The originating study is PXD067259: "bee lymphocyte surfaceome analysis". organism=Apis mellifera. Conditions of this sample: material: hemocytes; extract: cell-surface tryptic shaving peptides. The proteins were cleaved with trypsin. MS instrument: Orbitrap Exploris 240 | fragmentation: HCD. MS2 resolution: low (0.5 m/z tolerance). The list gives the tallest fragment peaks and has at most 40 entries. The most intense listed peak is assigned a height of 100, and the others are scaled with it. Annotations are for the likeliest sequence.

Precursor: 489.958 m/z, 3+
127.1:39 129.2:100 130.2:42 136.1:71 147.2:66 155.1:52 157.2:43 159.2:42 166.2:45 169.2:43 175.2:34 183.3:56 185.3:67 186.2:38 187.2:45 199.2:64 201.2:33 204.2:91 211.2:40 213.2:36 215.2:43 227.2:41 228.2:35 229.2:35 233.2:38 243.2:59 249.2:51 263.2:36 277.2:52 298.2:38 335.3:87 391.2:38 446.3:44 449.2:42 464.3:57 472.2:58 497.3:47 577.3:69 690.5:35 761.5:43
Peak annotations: 147.2 (y1 +K), 204.2 (y2 +G), 335.3 (y3 +M), 464.3 (y4 +E), 577.3 (y5 +L), 690.5 (y6 +L), 761.5 (y7 +A), 155.1 (b2 +GP), 497.3 (b5 +IKT), 249.2 (b5^2+), 446.3 (b9^2+), 127.1 (a2)
Interpretation: GPIKTPIALLEMGK, firm, 99%
Bonds covered: 9 of 13; Neutral mass: 1466.852 Da; Stretches of unproven order: G1-P2, I3-T5, P6-I7